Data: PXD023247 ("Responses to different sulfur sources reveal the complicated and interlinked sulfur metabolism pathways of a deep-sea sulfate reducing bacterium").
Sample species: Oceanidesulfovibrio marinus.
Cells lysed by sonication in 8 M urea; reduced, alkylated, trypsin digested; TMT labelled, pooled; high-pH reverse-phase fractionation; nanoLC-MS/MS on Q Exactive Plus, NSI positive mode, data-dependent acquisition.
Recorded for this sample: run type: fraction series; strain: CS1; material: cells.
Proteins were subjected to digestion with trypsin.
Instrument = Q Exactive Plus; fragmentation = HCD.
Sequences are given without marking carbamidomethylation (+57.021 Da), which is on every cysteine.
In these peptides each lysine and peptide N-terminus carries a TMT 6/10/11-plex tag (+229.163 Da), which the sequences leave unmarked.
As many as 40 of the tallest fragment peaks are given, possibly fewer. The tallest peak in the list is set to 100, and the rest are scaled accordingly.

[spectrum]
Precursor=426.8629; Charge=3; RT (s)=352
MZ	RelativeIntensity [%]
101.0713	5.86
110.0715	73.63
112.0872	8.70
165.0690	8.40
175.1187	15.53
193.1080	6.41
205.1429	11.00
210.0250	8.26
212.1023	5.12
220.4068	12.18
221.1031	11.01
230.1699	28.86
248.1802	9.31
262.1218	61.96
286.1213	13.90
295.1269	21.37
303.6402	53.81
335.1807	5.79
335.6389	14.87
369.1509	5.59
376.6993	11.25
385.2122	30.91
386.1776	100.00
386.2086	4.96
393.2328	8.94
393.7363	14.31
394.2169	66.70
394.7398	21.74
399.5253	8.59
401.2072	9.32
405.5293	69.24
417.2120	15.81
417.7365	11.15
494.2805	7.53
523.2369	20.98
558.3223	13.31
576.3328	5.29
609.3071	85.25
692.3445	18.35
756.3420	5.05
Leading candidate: YTDM[+15.9949]HGD[-18.0106]GR
How sure: 0.85
Mods: oxidation on M4 and dehydration on D7 | Chemical formula: C50[13C]4H80N15[15N]O18S | Calculated monoisotopic mass: 1277.5662 Da | Precursor error: +0.5 ppm | Matched intensity: 64% | Backbone bonds with an ion: 6 of 8 | Protein match: Periplasmic [NiFe] hydrogenase large subunit (DQK91_07035, A0A6P1ZIP9) | Protein positions: 348-356 | Taxon: Oceanidesulfovibrio marinus | Neutral mass: 1277.567 Da | Residues the ladder does not order: G6-G8
Fragment annotation:
- 175.1187: y1
- 386.1776: y4
- 523.2369: y5
- 262.1218: y5++
- 335.6389: y6++
- 393.2328: b1
- 494.2805: b2
- 609.3071: b3
- 756.3420: b4
- 369.1509: y4-NH3
- 303.6402: y6-CH4SO++
- 692.3445: b4-CH4SO
- 405.5293: prec-CH4SO+++
- 110.0715: imm H
- 112.0872: imm R-NH3
- 230.1699: cleaved tag